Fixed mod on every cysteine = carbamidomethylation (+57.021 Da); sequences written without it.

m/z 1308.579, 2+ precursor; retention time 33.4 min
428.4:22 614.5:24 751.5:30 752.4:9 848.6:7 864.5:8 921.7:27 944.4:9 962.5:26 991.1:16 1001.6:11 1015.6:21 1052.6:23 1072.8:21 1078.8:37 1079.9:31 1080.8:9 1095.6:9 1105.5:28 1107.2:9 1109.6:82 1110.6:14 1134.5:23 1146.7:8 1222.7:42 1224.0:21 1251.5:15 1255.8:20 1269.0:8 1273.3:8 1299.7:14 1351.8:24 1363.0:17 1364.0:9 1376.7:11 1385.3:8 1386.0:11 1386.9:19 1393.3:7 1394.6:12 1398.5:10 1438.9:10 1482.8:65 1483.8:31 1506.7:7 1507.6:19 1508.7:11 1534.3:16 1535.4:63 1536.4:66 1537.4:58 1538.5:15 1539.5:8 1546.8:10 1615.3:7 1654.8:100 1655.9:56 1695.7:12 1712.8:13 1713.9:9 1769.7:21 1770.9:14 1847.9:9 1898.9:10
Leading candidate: GGPIFDMEDGDMEIGMGIHGEPGVR
Estimated probability: 99%
Chemical formula: C110H170N30O38S3
Calculated monoisotopic mass: 2615.1454 Da
Explained intensity: 54%
Bonds covered: 14 of 24
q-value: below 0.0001
Measured neutral mass: 2615.143 Da
Residues whose order the peaks leave open: G1-I4, F5-D6, E8-D9, G10-D11, G20-E21, P22-R25
Peaks accounted for:
1654.8 → y16
1109.6 → y11
1482.8 → y14
1655.9 → y16 isotope
1222.7 → y12
1483.8 → y14 isotope
751.5 → y7
921.7 → y9
962.5 → b9
1351.8 → y13
614.5 → y6
1134.5 → b11
1052.6 → y10
428.4 → y4
1015.6 → y19++
1507.6 → b14
1110.6 → y11 isotope
1299.7 → precursor-H2O++
1394.6 → b13
1695.7 → b16
1508.7 → b14 isotope
1001.6 → b10-H2O
1546.8 → b15-H2O
1898.9 → y18
752.4 → y7 isotope
1847.9 → b18-H2O
944.4 → b9-H2O
864.5 → y8
1146.7 → y21++

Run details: The sample analysed here came from Eubacterium limosum. Protease: trypsin. Instrument | Orbitrap Fusion. Fragments were measured at unit resolution, so match them within 0.5 m/z.